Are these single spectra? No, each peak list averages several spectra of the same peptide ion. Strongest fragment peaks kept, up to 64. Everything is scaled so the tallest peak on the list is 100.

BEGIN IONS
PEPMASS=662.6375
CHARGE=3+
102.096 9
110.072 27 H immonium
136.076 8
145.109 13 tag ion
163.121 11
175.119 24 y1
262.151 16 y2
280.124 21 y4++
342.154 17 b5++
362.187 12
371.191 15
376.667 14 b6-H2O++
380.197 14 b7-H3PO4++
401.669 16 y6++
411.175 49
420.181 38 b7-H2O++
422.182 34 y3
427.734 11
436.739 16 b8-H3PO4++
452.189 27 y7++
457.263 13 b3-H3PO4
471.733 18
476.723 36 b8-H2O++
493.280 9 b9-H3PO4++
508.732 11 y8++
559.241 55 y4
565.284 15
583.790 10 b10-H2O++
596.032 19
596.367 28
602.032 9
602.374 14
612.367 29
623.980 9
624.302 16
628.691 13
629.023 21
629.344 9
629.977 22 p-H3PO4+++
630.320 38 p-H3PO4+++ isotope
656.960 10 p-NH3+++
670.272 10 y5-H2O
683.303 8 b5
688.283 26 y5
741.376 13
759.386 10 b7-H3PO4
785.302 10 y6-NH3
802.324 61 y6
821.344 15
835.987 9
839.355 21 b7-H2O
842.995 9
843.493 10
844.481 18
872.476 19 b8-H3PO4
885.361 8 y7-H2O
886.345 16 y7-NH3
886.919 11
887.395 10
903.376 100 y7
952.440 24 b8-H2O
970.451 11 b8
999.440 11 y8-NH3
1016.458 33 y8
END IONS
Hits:
1) [iTRAQ4plex]-RSS[Phospho]GASSLLTNEHC[Carbamidomethyl]SR, low
2) [iTRAQ4plex]-RS[Phospho]SGASSLLTNEHC[Carbamidomethyl]SR, low
From protein: cGMP-inhibited 3',5'-cyclic phosphodiesterase 3B (Pde3b, Q61409)

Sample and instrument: Material from Mus musculus was analysed. Fragmentation mode: HCD.